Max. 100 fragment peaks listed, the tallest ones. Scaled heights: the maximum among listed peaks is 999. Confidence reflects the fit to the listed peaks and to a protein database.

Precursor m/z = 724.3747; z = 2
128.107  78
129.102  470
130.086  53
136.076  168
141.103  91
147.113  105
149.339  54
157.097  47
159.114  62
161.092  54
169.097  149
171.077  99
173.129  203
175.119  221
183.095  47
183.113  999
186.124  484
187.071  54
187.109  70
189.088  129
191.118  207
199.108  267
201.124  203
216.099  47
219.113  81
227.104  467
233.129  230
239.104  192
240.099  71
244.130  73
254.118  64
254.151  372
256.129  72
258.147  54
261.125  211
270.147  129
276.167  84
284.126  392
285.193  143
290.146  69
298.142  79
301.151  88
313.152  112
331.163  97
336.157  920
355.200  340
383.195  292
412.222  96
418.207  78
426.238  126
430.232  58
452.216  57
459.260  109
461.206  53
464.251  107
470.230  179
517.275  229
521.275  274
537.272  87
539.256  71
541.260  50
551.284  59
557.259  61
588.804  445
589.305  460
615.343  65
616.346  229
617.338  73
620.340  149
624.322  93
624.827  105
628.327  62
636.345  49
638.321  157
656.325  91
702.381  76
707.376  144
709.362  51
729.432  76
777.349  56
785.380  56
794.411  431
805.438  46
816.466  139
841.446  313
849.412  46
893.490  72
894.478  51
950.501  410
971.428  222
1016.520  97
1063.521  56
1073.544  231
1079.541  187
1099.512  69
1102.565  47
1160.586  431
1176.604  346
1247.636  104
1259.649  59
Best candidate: VTAPEGVSSVGKPYG, 99%
Modified residues: none | Chemical formula: C64H102N16O22 | Precursor mass error: -0.4 ppm | Cleavages seen: 12 of 14 | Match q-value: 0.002 | Cleavage: one end was not made by the enzyme | Residues the ladder does not order: V1-T2, Y14-G15
Explained peaks: 239.104 (y2+), 336.157 (y3+), 464.251 (y4+), 521.275 (y5+), 620.340 (y6+), 707.376 (y7+), 794.411 (y8+), 893.490 (y9+), 950.501 (y10+), 1079.541 (y11+), 1176.604 (y12+), 588.804 (y12++), 1247.636 (y13+), 624.322 (y13++), 201.124 (b2+), 183.113 (b2-H2O+), 254.151 (b3-H2O+), 537.272 (b6-H2O+), 636.345 (b7-H2O+), 173.129 (a2+), 244.130 (internal-GVS), 270.147 (internal-TAP), 284.126 (internal-PEG), 285.193 (internal-VGK), 298.142 (internal-APE), 331.163 (internal-GVSS), 383.195 (internal-PEGV), 470.230 (internal-PEGVS), 557.259 (internal-PEGVSS), 136.076 (Imm-Y), 589.305 (y12++ isotope), 624.827 (y13++ isotope)

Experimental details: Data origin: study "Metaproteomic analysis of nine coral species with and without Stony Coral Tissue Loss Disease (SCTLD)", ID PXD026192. The sample was digested using trypsin. The measurements were made on Orbitrap Fusion Lumos.